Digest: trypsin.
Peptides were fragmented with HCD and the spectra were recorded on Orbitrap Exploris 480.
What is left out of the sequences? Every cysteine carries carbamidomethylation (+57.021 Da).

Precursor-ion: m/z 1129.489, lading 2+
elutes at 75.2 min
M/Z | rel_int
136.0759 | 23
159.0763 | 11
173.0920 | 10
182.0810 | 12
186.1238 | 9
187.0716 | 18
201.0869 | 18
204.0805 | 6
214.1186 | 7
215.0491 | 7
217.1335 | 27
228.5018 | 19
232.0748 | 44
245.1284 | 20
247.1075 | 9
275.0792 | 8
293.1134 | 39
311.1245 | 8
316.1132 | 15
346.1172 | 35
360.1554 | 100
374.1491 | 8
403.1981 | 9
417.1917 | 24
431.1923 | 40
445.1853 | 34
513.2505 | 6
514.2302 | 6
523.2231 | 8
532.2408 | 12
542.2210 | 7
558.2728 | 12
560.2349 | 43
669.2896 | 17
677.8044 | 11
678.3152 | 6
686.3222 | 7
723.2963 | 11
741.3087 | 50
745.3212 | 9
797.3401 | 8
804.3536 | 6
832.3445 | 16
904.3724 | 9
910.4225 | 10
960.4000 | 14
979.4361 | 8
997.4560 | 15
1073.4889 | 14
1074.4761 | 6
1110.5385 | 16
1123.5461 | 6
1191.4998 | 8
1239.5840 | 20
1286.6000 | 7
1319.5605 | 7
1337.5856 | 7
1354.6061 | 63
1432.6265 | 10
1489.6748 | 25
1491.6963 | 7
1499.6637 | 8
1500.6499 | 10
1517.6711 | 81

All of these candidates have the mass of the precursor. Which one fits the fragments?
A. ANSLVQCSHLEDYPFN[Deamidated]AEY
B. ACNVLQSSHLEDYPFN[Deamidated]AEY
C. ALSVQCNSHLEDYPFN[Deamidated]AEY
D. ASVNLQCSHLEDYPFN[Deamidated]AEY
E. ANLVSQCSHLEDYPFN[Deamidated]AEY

It's B: ACNVLQSSHLEDYPFN[Deamidated]AEY.

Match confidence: probable, 95%
Interpreted peaks: 182.0810 is y1, 311.1245 is y2, 741.3087 is y6, 904.3724 is y7, 232.0748 is b2, 346.1172 is b3, 445.1853 is b4, 558.2728 is b5, 686.3222 is b6, 997.4560 is b9, 1110.5385 is b10, 1239.5840 is b11, 1354.6061 is b12, 677.8044 is b12(2+), 1517.6711 is b13, 293.1134 is y2-18, 723.2963 is y6-18, 979.4361 is b9-18, 1337.5856 is b12-17, 1499.6637 is b13-18, 1500.6499 is b13-17, 204.0805 is a2, 417.1917 is a4, 1489.6748 is a13, 159.0763 is internal N[Deamidated]A-28, 173.0920 is internal AE-28, 186.1238 is internal NV-28, 187.0716 is internal N[Deamidated]A, 201.0869 is internal AE, 214.1186 is internal NV, 217.1335 is internal PF-28, 245.1284 is internal PF, 275.0792 is internal CN, 316.1132 is internal N[Deamidated]AE, 360.1554 is internal PFN[Deamidated], 374.1491 is internal CNV, 431.1923 is internal PFN[Deamidated]A, 560.2349 is internal PFN[Deamidated]AE, 136.0759 is Imm-Y